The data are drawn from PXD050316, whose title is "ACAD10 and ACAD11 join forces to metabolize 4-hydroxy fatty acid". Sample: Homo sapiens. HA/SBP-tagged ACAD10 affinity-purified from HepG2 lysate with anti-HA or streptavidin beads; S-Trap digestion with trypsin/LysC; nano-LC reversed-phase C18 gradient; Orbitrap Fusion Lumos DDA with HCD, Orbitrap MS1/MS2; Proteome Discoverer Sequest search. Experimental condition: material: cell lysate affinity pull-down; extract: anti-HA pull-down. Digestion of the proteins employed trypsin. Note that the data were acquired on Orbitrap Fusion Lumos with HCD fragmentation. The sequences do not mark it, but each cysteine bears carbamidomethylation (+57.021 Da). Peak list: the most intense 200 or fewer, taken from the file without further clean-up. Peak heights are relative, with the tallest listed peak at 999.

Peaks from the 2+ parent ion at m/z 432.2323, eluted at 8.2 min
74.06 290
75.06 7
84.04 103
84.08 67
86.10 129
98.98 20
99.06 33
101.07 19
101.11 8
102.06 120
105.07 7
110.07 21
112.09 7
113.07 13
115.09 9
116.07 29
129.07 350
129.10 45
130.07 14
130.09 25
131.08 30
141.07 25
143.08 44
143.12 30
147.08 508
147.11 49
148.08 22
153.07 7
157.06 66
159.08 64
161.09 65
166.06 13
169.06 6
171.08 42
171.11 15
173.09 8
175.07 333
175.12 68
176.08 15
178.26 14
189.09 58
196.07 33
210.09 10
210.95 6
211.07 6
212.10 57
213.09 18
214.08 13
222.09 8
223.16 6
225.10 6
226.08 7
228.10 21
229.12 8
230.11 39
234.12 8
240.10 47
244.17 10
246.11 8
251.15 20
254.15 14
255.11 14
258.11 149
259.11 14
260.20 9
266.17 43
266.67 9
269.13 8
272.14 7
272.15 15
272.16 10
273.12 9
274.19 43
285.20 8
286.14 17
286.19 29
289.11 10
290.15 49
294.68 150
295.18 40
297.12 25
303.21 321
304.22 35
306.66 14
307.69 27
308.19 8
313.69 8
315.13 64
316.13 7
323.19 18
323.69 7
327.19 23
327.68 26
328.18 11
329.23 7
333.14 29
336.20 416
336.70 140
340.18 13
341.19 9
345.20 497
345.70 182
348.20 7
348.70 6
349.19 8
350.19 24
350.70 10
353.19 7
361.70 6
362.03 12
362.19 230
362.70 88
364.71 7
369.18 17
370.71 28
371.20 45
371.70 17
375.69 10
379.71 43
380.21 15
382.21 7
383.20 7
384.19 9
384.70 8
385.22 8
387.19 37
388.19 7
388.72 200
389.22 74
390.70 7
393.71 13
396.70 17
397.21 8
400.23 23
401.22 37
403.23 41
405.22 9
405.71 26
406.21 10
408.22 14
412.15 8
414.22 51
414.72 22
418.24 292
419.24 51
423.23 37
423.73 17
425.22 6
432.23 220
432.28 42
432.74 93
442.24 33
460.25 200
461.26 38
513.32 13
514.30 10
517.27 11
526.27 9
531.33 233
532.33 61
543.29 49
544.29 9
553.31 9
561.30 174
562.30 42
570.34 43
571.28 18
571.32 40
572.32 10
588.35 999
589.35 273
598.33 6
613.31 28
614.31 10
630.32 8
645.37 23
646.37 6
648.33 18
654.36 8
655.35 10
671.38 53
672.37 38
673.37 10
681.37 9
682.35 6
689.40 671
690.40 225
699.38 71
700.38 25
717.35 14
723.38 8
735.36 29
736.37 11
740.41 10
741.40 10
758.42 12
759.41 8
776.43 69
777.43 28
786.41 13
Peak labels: y5 588.35; y6 689.40; a2 147.08; y6^2 345.20; y6-18^2 336.20; b2 175.07; y2 303.21; y3 418.24; imm T 74.06; y5 iso1 589.35; y4 531.33; y6 iso1 690.40; precursor^2 432.23; y7^2 388.72; y6^2 iso1 345.70; y5^2 294.68; b3-18 258.11; y6-18^2 iso1 336.70; imm L/I 86.10; precursor^2 iso1 432.74; y7^2 iso1 389.22; y7 776.43; imm K-17 84.08; b2-18 157.06; internal ST-28 161.09; internal TG 159.08; b4-18 315.13; y4 iso1 532.33; internal ST 189.09; y6-18 671.38; y3 iso1 419.24; y1 147.11; y1-18 129.10; y4^2 266.17; y5-18 570.34; y7-18^2 379.71; internal ST-18 171.08; y5^2 iso1 295.18; y5-17 571.32; y6-17 672.37; y3-17 401.22; internal TGID 387.19; precursor-18^2 423.23; y2 iso1 304.22; internal GIDR 442.24; internal GI-28 143.12; internal TG-28 131.08; y2-17 286.19; b4 333.14; y7 iso1 777.43; internal TG-18 141.07; y1-17 130.09; y3-18 400.23; a2 iso1 148.08; internal STG-18 228.10; internal GID 286.14; precursor-18^2 iso1 423.73; internal GI 171.11; b2 iso1 176.08; y7-18^2 iso1 380.21; internal TGI-18 254.15; b3-18 iso1 259.11; b7 717.35; y4-18 513.32; y7-18 758.42; y5-17 iso1 572.32; y4-17 514.30; y6-17 iso1 673.37; internal TGI 272.16; y4^2 iso1 266.67; internal ID 229.12; imm K 101.11; y2-18 285.20; internal STG 246.11; internal IDR 385.22; b4-18 iso1 316.13; imm T iso1 75.06; internal DR 272.14; imm R-17 112.09; internal TGID iso1 388.19
Potential peptides:
1. SSTGIDRK | near certain
Mods: none | Precursor mass error: -0.9 ppm | Source protein: Dehydrogenase/reductase SDR family member 2, mitochondrial (DHRS2, Q13268) | Taxon: Homo sapiens | Order not shown by the fragments: none